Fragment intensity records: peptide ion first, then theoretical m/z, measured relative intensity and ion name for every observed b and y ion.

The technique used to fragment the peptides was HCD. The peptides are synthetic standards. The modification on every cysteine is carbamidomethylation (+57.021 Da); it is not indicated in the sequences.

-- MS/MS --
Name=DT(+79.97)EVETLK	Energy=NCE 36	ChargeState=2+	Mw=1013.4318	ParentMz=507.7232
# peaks
147.113|72 <y(1)>
260.197|33 <y(2)>
297.048|2 <b(2)>
361.245|47 <y(3)>
490.287|66 <y(4)>
589.356|100 <y(5)>
718.398|37 <y(6)>

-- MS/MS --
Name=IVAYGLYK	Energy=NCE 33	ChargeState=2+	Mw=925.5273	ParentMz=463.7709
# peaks
147.113|22 <y(1)>
213.160|28 <b(2)>
284.197|3 <b(3)>
310.176|53 <y(2)>
423.260|9 <y(3)>
480.282|25 <y(4)>
504.282|6 <b(5)>
643.345|22 <y(5)>
714.382|100 <y(6)>
813.451|30 <y(7)>

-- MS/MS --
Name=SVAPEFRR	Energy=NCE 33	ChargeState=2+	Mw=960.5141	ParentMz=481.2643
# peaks
175.119|55 <y(1)>
187.108|98 <b(2)>
258.145|14 <b(3)>
304.169|3 <y(4)++>
331.220|2 <y(2)>
352.696|100 <y(5)++>
355.198|2 <b(4)>
388.214|95 <y(6)++>
437.748|13 <y(7)++>
478.288|17 <y(3)>
484.240|2 <b(5)>
607.331|6 <y(4)>
704.384|58 <y(5)>
775.421|29 <y(6)>
787.410|8 <b(7)>

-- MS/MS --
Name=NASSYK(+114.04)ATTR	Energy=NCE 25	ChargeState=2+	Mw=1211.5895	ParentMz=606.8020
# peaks
175.119|10 <y(1)>
186.087|64 <b(2)>
273.119|11 <b(3)>
276.167|9 <y(2)>
360.151|5 <b(4)>
377.214|16 <y(3)>
427.230|5 <y(6)++>
448.251|36 <y(4)>
470.746|6 <y(7)++>
514.262|70 <y(8)++>
549.781|56 <y(9)++>
690.389|33 <y(5)>
765.353|12 <b(6)>
836.390|7 <b(7)>
853.453|43 <y(6)>
940.485|84 <y(7)>
1027.517|100 <y(8)>

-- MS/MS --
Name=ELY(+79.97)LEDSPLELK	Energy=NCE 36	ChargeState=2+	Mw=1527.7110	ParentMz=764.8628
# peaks
147.113|40 <y(1)>
243.134|37 <b(2)>
260.197|50 <y(2)>
389.239|29 <y(3)>
486.164|26 <b(3)>
502.324|13 <y(4)>
522.285|5 <y(9)++>
599.248|5 <b(4)>
599.376|100 <y(5)>
686.408|72 <y(6)>
801.435|56 <y(7)>
930.478|77 <y(8)>
1043.562|60 <y(9)>
1286.592|28 <y(10)>

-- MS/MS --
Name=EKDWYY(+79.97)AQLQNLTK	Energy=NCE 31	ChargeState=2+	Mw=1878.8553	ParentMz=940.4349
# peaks
147.113|25 <y(1)>
248.160|88 <y(2)>
258.145|29 <b(2)>
373.172|77 <b(3)>
475.287|54 <y(4)>
559.251|25 <b(4)>
603.346|23 <y(5)>
716.430|34 <y(6)>
844.489|43 <y(7)>
915.526|92 <y(8)>
1158.555|100 <y(9)>
1321.619|99 <y(10)>
1507.698|27 <y(11)>
1622.725|40 <y(12)>